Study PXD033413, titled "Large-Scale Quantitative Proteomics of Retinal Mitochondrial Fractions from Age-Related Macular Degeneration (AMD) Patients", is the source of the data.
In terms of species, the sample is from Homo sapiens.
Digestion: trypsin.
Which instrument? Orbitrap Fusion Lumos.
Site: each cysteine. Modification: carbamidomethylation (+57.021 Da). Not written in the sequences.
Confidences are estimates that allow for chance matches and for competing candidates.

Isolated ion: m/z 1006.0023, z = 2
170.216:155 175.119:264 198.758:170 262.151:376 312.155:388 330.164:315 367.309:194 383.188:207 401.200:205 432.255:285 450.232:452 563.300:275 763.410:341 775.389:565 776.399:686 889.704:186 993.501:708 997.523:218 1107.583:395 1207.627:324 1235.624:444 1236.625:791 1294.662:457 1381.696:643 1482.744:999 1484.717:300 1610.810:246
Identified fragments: y1 175.119 | y2 262.151 | y4 432.255 | y5 563.300 | y7 763.410 | y9 993.501 | y11 1207.627 | y12 1294.662 | y13 1381.696 | y14 1482.744 | y15 1610.810 | b3 330.164 | b4 401.200 | b3-H2O 312.155 | b4-H2O 383.188
Top hit: ESLAQTSSTITESLMGISR
Estimated probability: 99%
Chemical formula: C82H143N23O33S
Monoisotopic mass: 2009.9939 Da
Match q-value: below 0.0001
Source protein: Vesicle transport protein SEC20 (BNIP1, Q12981)
Protein positions: 129-147
Species: Homo sapiens
Precursor neutral mass: 2009.990 Da
Order taken from the database: E1-L3, T9-I10, T11-E12, S13-L14, G16-I17